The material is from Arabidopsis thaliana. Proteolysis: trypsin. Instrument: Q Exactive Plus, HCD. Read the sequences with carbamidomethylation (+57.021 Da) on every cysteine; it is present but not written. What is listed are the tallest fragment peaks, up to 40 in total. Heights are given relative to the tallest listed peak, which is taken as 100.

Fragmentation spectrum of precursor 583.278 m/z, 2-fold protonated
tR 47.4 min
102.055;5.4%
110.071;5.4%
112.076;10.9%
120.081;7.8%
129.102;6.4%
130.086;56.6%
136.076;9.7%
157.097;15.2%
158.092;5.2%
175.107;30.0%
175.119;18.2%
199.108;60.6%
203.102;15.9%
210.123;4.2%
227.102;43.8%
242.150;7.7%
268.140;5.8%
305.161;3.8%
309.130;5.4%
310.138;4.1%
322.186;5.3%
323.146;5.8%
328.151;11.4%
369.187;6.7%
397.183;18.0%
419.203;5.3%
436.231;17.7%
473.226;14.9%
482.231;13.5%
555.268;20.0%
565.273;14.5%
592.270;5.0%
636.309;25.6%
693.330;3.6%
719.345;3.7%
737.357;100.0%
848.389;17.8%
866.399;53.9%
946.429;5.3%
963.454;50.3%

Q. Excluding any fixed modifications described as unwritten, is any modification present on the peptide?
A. The answer is no.

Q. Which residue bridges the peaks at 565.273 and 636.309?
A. The match is alanine (A): gap 71.036, residue mass 71.037.

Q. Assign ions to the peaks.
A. 175.119: y1 +R, 322.186: y2 +F, 436.231: y3 +N, 565.273: y4 +E, 636.309: y5 +A, 737.357: y6 +T, 369.187: y6++, 866.399: y7 +E, 963.454: y8 +P, 482.231: y8++, 203.102: b2 +TT, 158.092: y1-NH3, 305.161: y2-NH3, 419.203: y3-NH3, 719.345: y6-H2O, 848.389: y7-H2O, 946.429: y8-NH3, 473.226: y8-H2O++, 175.107: a2, 199.108: internal TP, 227.102: internal PE, 310.138: internal TPE-H2O, 328.151: internal TPE, 102.055: Imm-E, 120.081: Imm-F

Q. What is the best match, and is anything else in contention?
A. TTPETAENFR (99%)

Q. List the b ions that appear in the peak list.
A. b2.

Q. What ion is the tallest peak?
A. m/z 737.357 is assigned as y6, that is, the last 6 residues (TAENFR), charge 1+.

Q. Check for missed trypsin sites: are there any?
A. It has none.